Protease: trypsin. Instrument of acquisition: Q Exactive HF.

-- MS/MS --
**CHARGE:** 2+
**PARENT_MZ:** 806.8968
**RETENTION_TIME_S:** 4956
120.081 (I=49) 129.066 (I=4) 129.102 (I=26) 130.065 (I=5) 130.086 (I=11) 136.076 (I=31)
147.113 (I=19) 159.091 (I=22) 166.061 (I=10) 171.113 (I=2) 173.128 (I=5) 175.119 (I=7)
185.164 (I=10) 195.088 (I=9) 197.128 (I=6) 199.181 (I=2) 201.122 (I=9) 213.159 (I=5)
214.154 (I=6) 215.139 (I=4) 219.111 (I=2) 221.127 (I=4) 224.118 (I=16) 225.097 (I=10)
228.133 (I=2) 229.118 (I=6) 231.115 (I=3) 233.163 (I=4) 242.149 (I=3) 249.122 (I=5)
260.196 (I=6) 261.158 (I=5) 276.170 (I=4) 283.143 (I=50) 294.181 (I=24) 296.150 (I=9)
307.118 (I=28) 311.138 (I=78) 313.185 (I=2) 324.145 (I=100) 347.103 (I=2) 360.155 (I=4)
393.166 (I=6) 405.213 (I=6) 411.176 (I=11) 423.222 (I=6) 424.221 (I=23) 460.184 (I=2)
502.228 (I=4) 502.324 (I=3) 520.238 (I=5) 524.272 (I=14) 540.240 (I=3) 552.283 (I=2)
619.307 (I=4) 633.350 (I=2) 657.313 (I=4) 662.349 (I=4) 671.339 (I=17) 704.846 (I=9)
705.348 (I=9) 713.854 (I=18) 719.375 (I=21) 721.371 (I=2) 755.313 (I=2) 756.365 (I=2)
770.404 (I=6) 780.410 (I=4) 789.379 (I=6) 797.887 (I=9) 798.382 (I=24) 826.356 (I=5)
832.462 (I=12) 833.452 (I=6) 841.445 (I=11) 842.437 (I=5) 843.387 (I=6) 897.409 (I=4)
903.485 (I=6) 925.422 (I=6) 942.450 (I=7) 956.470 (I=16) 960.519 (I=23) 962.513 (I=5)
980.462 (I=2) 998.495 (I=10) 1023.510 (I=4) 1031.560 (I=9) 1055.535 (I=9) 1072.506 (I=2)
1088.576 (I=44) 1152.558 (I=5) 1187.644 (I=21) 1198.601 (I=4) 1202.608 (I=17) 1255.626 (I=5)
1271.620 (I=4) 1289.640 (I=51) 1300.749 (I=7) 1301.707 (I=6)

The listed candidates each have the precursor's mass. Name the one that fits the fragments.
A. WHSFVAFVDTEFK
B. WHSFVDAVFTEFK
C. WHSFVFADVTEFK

Best fit: B
Per candidate, the matched b and y ions number 12 for A, 16 for B and 13 for C.

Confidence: very strong, 99%
Assignments: y1 = 147.113, y2 = 294.181, y3 = 423.222, y4 = 524.272, y5 = 671.339, y6 = 770.404, y7 = 841.445, y8 = 956.470, y9 = 1055.535, y10 = 1202.608, y11 = 1289.640, y12++ = 713.854, b2 = 324.145, b3 = 411.176, b5 = 657.313, b8 = 942.450, y1-H2O = 129.102, y1-NH3 = 130.086, y2-H2O = 276.170, y3-H2O = 405.213, y11-H2O = 1271.620, y12-H2O++ = 704.846, b3-H2O = 393.166, b4-H2O = 540.240, a2 = 296.150, parent-H2O++ = 797.887, parent-NH3++ = 798.382, internal AV = 171.113, internal FT-CO = 221.127, internal HS = 225.097, internal FT = 249.122, immonium F = 120.081, immonium W = 159.091, y12-H2O++ M+1 = 705.348